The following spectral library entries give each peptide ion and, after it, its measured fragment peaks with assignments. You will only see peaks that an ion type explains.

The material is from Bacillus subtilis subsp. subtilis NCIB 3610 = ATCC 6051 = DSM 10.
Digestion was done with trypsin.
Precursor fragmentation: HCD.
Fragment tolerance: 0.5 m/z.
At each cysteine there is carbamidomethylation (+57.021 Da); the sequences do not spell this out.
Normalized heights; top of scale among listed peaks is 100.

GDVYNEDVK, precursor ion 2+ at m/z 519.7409
228.1 12 y2-H2O
246.2 35 y2
272.2 25 b3
361.2 23 y3
407.1 11 a4
433.8 12 y7²⁺
490.1 12 y4
510.8 12 prec-H2O²⁺
604.2 65 y5
605.2 19 y5+i
767.3 100 y6
768.3 31 y6+i
866.3 17 y7
Confidence: 0.99

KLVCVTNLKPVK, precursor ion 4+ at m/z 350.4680
224.1 13 b2-H2O
242.1 38 b2
246.0 14 y2
251.1 13 b4²⁺
313.2 16 a3
323.2 23 b3-H2O
341.3 70 b3
343.2 100 y3
400.5 77 y7²⁺
449.8 16 y8²⁺
471.2 33 y4
473.2 16 a4
484.2 19 b4-NH3
501.1 33 b4
584.3 30 y5
698.3 26 y6
799.3 19 y7
Confidence: 0.99

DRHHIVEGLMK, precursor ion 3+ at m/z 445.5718
272.1 28 b2
278.1 31 y2
330.1 56 b5²⁺
409.1 36 b3
472.8 100 b8²⁺
546.2 82 b4
676.2 56 y6
Confidence: 0.99